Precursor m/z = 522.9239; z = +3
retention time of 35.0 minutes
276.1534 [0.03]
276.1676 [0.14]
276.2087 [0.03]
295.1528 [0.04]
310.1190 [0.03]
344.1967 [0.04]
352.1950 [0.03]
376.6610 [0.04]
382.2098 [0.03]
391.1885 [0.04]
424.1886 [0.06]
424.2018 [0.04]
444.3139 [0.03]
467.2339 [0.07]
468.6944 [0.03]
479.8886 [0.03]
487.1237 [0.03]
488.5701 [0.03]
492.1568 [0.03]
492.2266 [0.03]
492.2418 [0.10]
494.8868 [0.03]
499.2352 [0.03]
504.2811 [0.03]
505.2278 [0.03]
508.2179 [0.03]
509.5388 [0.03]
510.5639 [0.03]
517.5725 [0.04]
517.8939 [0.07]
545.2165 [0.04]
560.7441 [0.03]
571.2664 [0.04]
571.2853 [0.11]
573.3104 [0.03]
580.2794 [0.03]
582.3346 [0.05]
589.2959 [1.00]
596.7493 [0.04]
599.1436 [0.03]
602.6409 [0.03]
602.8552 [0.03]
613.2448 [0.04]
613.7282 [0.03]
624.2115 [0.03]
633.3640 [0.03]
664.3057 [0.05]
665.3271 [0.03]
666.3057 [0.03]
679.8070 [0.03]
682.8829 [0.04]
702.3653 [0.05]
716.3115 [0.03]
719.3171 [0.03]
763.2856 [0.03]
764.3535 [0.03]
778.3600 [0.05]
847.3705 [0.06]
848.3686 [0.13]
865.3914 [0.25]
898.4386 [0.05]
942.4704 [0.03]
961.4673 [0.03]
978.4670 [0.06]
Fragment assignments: {"276.1676": "y2 +TR", "391.1885": "y3 +D", "492.2418": "y4 +T", "589.2959": "y5 +P", "295.1528": "y5²⁺", "702.3653": "y6 +L", "504.2811": "b4", "664.3057": "b5 +C(+57.02)", "778.3600": "b6 +N", "865.3914": "b7 +S", "978.4670": "b8 +L", "571.2853": "y5-H2O", "847.3705": "b7-H2O", "848.3686": "b7-NH3", "424.1886": "b7-H2O²⁺", "580.2794": "b10-NH3²⁺"}
Possible identities:
1. LKDFC(+57.02)NSLPTDTR (prob. 99%)
Modifications: carbamidomethylation on C5; Calculated monoisotopic mass: 1565.7508 Da; Explained intensity: 58%; Order taken from the database: L1-F4, T12-R13

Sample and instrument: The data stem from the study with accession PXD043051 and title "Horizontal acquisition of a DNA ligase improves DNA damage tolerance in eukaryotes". Species of origin: Adineta vaga. Recorded for this sample: material: whole animal soluble protein extract. Proteins were proteolysed with trypsin. For these measurements the instrument was timsTOF Pro.